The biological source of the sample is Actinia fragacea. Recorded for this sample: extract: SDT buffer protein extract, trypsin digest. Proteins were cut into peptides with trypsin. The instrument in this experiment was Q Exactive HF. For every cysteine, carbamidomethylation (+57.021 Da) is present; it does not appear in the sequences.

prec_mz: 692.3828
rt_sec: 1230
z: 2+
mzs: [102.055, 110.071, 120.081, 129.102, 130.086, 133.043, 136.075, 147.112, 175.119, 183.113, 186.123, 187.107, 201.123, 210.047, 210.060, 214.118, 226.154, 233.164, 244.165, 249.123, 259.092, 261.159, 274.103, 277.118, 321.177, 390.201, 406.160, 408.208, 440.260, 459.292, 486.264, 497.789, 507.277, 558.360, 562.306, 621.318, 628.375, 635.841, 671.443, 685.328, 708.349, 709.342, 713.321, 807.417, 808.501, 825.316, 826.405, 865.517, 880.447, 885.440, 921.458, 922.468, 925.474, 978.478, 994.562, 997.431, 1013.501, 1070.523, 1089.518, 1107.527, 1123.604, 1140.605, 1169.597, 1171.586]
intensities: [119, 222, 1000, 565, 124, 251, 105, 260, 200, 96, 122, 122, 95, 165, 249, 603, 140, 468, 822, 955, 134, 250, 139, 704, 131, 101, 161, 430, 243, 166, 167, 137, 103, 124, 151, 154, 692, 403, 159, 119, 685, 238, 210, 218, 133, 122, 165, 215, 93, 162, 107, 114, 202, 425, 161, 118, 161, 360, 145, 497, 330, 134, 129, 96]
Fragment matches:
- 147.112: y1
- 244.165: y2
- 459.292: y4
- 558.360: y5
- 671.443: y6
- 808.501: y7
- 865.517: y8
- 994.562: y9
- 497.789: y9++
- 1123.604: y10
- 562.306: y10++
- 635.841: y11++
- 261.159: b2
- 390.201: b3
- 713.321: b6
- 826.405: b7
- 925.474: b8
- 1140.605: b10
- 129.102: y1-H2O
- 130.086: y1-NH3
- 226.154: y2-H2O
- 233.164: a2
- 685.328: a6
- 406.160: internal-FEE
- 102.055: imm. E
- 110.071: imm. H
- 120.081: imm. F
Possible identities: {"IFEEGHLVSKPK": "99%"}
Modifications: none; Molecular formula: C64H102N16O18; Intensity explained: 43%; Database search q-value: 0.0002; Neutral mass: 1382.751 Da; Residues the ladder does not order: S9-K10